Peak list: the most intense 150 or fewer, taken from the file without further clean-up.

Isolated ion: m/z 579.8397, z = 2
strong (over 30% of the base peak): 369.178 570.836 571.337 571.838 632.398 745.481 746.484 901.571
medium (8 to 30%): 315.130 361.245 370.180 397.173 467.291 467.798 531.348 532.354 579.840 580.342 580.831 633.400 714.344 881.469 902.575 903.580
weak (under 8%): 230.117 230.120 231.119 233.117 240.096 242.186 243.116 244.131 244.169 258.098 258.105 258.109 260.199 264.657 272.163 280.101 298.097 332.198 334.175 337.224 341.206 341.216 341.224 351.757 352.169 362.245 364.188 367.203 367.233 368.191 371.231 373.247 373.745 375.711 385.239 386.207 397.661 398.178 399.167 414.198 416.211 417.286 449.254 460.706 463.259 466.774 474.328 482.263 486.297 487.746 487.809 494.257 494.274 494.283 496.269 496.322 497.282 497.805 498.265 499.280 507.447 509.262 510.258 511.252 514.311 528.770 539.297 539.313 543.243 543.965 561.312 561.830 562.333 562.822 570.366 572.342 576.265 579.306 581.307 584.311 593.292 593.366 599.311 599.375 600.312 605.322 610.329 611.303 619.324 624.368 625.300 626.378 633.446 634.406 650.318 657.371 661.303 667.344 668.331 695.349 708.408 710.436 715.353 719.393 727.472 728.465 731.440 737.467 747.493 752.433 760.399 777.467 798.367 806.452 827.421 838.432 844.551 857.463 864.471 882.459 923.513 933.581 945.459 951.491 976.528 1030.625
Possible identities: {"QEGVLTGITLK": 0.99}
Formula: C51H91N13O17; Calculated monoisotopic mass: 1157.6656 Da; Mass error: -0.6 ppm; Share of listed intensity explained: 63%; Neutral mass: 1157.665 Da
Assignments:
a2 230.117
a2 13C 231.119
b2-H2O 240.096
y2-H2O 242.186
b2 258.109
y2 260.199
b3 315.130
y3 361.245
y3 13C 362.245
GVLT internal 371.231
y7(2+) 373.247
b4-NH3 397.173
b4-NH3 13C 398.178
b4 414.198
y4 474.328
b5-NH3 510.258
y5 531.348
y5 13C 532.354
precursor-H2O(2+) 570.836
precursor-H2O(2+) 13C 571.337
precursor-H2O(2+) 13C2 571.838
precursor-H2O(2+) 13C3 572.342
precursor(2+) 579.840
precursor(2+) 13C 580.342
b6-NH3 611.303
y6 632.398
y6 13C 633.400
y6 13C2 634.406
b7-H2O 667.344
b7-NH3 668.331
y7-H2O 727.472
y7 745.481
y7 13C 746.484
y7 13C2 747.493
y8 844.551
b9-H2O 881.469
b9-NH3 882.459
y9 901.571
y9 13C 902.575
y9 13C2 903.580

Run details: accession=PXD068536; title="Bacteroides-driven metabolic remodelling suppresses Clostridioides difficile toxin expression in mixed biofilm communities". The sample under study is from Phocaeicola dorei CL02T00C15. The sample: strain: CL02T00C15; medium: SAB+ broth. Protease: trypsin. Recorded on timsTOF Pro.